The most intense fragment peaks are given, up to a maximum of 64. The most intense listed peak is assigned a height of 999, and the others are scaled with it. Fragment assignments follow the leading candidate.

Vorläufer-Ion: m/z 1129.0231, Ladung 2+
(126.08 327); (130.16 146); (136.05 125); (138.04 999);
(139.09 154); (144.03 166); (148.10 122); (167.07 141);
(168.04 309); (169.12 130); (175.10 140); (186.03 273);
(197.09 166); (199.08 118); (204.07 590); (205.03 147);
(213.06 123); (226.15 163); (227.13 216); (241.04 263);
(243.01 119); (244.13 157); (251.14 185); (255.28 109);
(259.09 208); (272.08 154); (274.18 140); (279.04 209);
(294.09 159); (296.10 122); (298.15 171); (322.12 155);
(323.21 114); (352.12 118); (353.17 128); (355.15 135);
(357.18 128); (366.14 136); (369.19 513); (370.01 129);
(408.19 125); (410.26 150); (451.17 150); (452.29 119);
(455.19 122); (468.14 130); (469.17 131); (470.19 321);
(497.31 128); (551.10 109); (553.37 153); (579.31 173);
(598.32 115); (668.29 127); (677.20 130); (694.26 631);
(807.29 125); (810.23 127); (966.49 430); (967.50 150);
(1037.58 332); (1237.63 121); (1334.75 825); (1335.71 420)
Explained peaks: no assignments
Rank 1: not identified
Measured neutral mass: 2256.032 Da

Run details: Species sampled: Mus musculus. The measurements were made on Orbitrap Fusion Lumos. Fragment tolerance: 0.5 m/z.